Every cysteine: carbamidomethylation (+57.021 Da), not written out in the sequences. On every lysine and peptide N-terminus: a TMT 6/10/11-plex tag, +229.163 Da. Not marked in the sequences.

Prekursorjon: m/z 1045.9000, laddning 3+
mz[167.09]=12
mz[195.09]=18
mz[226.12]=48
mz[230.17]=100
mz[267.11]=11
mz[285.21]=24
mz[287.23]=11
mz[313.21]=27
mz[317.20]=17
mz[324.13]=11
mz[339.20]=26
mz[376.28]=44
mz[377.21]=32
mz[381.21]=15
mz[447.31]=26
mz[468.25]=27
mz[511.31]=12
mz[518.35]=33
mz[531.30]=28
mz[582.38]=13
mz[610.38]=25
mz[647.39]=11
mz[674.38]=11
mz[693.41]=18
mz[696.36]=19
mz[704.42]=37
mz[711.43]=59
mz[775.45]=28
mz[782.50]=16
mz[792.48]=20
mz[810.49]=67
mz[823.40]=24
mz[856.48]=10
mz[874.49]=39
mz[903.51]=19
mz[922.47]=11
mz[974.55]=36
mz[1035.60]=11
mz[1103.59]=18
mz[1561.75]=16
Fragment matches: 376.28 y(1); 447.31 y(2); 518.35 y(3); 647.39 y(4); 704.42 y(5); 775.45 y(6); 903.51 y(7); 974.55 y(8); 1103.59 y(9); 377.21 b(1); 674.38 b(4); 874.49 b(6); 511.31 b(3)-CH4SO; 610.38 b(4)-CH4SO; 711.43 b(5)-CH4SO; 810.49 b(6)-CH4SO; 856.48 b(6)-H2O; 1035.60 b(8)-CH4SO; 324.13 GHE internal; 339.20 PQL internal; 468.25 PQLE internal; 696.36 PQLELD internal; 230.17 tag ion
Candidates, best first: {"M(+15.99)PTVTVPQLELDVGLGHEAQAGEAAK": "90%"}
Mods: oxidation on M1
Error: +3.0 ppm
From protein: Periaxin (Prx, O55103)

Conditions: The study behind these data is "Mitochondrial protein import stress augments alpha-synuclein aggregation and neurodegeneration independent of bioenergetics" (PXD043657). Organism(s): Mus musculus. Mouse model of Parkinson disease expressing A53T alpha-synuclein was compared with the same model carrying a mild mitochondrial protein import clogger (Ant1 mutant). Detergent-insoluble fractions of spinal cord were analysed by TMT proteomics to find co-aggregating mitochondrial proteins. The sample: material: spinal cord, Triton X-100 insoluble fraction; extract: 0.5% Triton X-100 insoluble fraction. Proteolytic enzyme: trypsin. Mass spectrometer used: Orbitrap Fusion Lumos.